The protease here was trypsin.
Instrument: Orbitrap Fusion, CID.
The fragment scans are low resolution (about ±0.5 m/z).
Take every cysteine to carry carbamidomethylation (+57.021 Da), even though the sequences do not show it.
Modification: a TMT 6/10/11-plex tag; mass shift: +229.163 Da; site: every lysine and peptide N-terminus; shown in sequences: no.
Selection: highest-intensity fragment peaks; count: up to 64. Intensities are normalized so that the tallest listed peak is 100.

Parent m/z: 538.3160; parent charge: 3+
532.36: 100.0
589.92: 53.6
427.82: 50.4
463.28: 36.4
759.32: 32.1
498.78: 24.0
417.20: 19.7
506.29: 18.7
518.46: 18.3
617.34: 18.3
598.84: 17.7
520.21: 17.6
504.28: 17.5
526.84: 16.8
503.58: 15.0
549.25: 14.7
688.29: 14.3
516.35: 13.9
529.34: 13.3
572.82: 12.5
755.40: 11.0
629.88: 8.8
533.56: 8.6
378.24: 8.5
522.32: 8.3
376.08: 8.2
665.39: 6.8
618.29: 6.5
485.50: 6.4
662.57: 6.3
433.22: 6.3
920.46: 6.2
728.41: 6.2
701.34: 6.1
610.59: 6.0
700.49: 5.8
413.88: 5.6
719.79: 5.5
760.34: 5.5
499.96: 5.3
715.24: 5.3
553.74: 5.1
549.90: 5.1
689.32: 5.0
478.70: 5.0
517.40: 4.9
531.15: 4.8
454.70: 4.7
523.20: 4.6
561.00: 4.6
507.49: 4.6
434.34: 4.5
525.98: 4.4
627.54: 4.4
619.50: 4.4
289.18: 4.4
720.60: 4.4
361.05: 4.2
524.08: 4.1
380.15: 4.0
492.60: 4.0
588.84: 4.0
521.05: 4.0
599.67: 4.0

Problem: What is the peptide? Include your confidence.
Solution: ALVNQVAATVQNR
Match confidence: high, 99%

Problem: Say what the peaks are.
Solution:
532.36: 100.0 precursor-H2O^3
589.92: 53.6 b10-H2O^2
427.82: 50.4 b6^2
463.28: 36.4 b7^2
759.32: 32.1 y7
498.78: 24.0 b8^2
417.20: 19.7 y3
506.29: 18.7 ?
518.46: 18.3 ?
617.34: 18.3 y5
598.84: 17.7 b10^2
520.21: 17.6 ?
504.28: 17.5 ?
526.84: 16.8 ?
503.58: 15.0 ?
549.25: 14.7 b9^2
688.29: 14.3 y6
516.35: 13.9 y4
529.34: 13.3 ?
572.82: 12.5 ?
755.40: 11.0 b5
629.88: 8.8 ?
533.56: 8.6 ?
378.24: 8.5 b5^2
522.32: 8.3 ?
376.08: 8.2 ?
665.39: 6.8 ?
618.29: 6.5 y5 iso1
485.50: 6.4 ?
662.57: 6.3 ?
433.22: 6.3 ?
920.46: 6.2 ?
728.41: 6.2 ?
701.34: 6.1 ?
610.59: 6.0 ?
700.49: 5.8 ?
413.88: 5.6 ?
719.79: 5.5 ?
760.34: 5.5 y7 iso1
499.96: 5.3 ?
715.24: 5.3 ?
553.74: 5.1 ?
549.90: 5.1 ?
689.32: 5.0 y6 iso1
478.70: 5.0 ?
517.40: 4.9 y4 iso1
531.15: 4.8 ?
454.70: 4.7 ?
523.20: 4.6 ?
561.00: 4.6 ?
507.49: 4.6 ?
434.34: 4.5 ?
525.98: 4.4 ?
627.54: 4.4 ?
619.50: 4.4 ?
289.18: 4.4 y2
720.60: 4.4 ?
361.05: 4.2 ?
524.08: 4.1 ?
380.15: 4.0 y7^2
492.60: 4.0 ?
588.84: 4.0 ?
521.05: 4.0 ?
599.67: 4.0 ?

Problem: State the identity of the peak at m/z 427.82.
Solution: At m/z 427.82 the ion is b6^2, which denotes the first 6 residues (ALVNQV), charge 2+.

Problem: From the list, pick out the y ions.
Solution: y2, y3, y4, y5, y6 and y7.